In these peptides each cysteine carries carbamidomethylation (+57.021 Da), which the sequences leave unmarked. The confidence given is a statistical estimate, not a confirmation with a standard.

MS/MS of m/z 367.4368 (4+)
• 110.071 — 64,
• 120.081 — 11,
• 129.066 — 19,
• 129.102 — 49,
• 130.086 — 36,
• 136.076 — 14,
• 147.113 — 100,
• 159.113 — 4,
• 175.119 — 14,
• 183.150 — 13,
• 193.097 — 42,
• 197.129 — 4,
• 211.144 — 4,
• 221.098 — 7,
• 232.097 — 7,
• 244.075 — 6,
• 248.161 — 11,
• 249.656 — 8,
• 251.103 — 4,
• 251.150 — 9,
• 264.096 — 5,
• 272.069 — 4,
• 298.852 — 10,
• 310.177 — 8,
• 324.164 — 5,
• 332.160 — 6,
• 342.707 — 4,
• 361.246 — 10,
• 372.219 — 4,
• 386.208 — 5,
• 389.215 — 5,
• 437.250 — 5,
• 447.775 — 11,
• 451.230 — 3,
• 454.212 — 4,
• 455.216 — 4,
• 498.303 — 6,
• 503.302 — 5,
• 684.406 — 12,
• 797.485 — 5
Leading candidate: QCM[+15.9949]HPLSVHLTK
Probability correct: 0.99
Alternative assignments: none found
Modified residues: oxidation on M3
Formula: C62H103N19O18S2
Calculated mass: 1465.7170 Da
Backbone bonds with an ion: 7 of 11
From protein: Latent-transforming growth factor beta-binding protein 1 (LTBP1, Q14766)
Fragment annotation: 147.113 y1 +K, 248.161 y2 +T, 361.246 y3 +L, 498.303 y4 +H, 249.656 y4++, 684.406 y6 +SV, 342.707 y6++, 797.485 y7 +L, 447.775 y8++ +P, 298.852 y8+++, 129.102 y1-H2O, 130.086 y1-NH3, 272.069 b2-NH3, 183.150 int PL-CO, 211.144 int PL, 251.150 int HL, 437.250 int LSVH, 110.071 H immonium

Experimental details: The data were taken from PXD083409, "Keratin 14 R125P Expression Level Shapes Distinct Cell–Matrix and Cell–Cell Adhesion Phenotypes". The biological source of the sample is Homo sapiens. Sample details: material: integrin adhesion complexes from keratinocytes; time: 72 h culture; extract: DTBP-crosslinked integrin adhesion complex isolation, in-gel trypsin digestion. The protease used was trypsin. These spectra were measured on Q Exactive HF.